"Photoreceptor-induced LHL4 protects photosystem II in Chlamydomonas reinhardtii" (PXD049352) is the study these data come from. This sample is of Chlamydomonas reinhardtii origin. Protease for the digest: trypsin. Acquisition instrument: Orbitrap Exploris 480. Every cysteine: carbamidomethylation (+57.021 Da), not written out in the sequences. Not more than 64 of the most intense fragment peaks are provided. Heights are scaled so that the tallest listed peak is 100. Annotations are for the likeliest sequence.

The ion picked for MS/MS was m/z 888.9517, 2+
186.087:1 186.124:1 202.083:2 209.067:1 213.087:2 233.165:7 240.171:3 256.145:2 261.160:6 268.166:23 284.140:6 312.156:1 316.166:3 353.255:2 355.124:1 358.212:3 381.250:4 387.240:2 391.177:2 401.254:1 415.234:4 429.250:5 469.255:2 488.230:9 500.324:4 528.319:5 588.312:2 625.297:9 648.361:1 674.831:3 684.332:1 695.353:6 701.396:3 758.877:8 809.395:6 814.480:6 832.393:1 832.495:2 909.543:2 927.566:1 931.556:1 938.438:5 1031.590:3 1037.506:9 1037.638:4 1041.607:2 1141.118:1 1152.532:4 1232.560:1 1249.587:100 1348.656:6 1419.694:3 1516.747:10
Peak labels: 469.26 (y3); 695.35 (y5); 809.40 (y6); 938.44 (y7); 1037.51 (y8); 1152.53 (y9); 1249.59 (y10); 625.30 (y10(2+)); 1348.66 (y11); 674.83 (y11(2+)); 1419.69 (y12); 1516.75 (y13); 758.88 (y13(2+)); 261.16 (b2); 358.21 (b3); 429.25 (b4); 528.32 (b5); 1232.56 (y10-NH3); 233.17 (a2); 401.25 (a4); 500.32 (a5); 213.09 (internal-PD); 268.17 (internal-PAV); 312.16 (internal-VPD); 316.17 (internal-FPA); 415.23 (internal-FPAV)
Ranked matches:
1) IFPAVPDVENPEFFR (confidence 99%)
Mods: none
Precursor error: +0.3 ppm
Backbone bonds with an ion: 10 of 14
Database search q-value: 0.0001
Measured neutral mass: 1775.889 Da